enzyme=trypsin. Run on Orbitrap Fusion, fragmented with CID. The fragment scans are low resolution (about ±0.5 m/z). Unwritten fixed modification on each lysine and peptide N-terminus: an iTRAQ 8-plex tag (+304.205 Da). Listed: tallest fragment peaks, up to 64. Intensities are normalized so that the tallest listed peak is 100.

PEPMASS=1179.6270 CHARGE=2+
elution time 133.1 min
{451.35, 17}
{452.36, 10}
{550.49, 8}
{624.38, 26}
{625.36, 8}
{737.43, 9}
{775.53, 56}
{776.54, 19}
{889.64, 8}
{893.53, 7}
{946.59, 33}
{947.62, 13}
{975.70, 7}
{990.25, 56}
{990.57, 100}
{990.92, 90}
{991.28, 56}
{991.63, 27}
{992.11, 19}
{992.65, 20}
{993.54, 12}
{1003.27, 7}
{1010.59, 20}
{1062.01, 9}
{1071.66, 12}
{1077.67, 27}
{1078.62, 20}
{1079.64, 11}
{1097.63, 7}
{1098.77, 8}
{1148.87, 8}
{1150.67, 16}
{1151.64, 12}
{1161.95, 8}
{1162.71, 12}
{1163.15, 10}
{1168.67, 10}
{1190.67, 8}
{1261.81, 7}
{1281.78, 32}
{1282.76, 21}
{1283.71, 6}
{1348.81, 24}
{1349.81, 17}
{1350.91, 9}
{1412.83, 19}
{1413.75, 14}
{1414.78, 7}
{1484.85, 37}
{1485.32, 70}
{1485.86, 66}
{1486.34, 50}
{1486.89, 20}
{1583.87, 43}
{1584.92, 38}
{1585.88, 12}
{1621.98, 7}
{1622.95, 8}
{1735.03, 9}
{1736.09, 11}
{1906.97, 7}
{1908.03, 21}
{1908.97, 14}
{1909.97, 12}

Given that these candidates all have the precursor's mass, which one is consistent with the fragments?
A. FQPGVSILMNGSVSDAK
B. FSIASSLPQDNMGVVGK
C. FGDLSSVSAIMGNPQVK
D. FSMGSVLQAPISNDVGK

(C)
In terms of matched b and y ions, the counts are 5 for A, 7 for B, 22 for C and 4 for D.

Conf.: 99%
Peak annotations: 451.35 [y1], 550.49 [y2], 775.53 [y4], 889.64 [y5], 946.59 [y6], 1077.67 [y7], 1190.67 [y8], 1261.81 [y9], 1348.81 [y10], 1621.98 [y13], 1735.03 [y14], 1906.97 [y16], 452.36 [b1], 624.38 [b3], 737.43 [b4], 1010.59 [b7], 1097.63 [b8], 1168.67 [b9], 1281.78 [b10], 1412.83 [b11], 1583.87 [b13], 1908.03 [b16], 893.53 [b6-H2O], 1150.67 [b9-H2O], 625.36 [b3 iso1], 776.54 [y4 iso1], 947.62 [y6 iso1], 1078.62 [y7 iso1], 1151.64 [b9-H2O iso1], 1282.76 [b10 iso1], 1349.81 [y10 iso1], 1413.75 [b11 iso1], 1584.92 [b13 iso1], 1622.95 [y13 iso1], 1736.09 [y14 iso1], 1908.97 [b16 iso1]